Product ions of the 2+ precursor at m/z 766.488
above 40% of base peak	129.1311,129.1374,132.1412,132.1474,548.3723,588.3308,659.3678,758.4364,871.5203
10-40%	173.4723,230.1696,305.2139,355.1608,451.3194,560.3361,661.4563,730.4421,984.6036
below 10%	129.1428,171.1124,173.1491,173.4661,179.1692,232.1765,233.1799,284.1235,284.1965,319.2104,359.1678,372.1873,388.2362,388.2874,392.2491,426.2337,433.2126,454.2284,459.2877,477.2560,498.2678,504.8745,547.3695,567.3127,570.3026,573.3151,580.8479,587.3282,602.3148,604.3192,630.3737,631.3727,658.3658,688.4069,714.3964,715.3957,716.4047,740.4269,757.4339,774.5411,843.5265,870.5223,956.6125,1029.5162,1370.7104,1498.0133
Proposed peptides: {"(+304.21)-PGEAVIIPK(+304.21)": "very strong, 99%"}
Matched intensity: 53%; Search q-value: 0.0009; Taxon: Saccharomyces cerevisiae; Order not shown by the fragments: P1-G2
What each peak is:
451.3194	y1
548.3723	y2
661.4563	y3
774.5411	y4
459.2877	b2
588.3308	b3
659.3678	b4
758.4364	b5
871.5203	b6
984.6036	b7
740.4269	b5-H2O
560.3361	a3
631.3727	a4
730.4421	a5
843.5265	a6
956.6125	a7
171.1124	int AV
284.1965	int AVI
305.2139	cleaved tag

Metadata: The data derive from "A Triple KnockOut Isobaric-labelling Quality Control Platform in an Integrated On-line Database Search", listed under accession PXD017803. The sample was taken from Saccharomyces cerevisiae. Cleaved with trypsin. Fragmentation: HCD.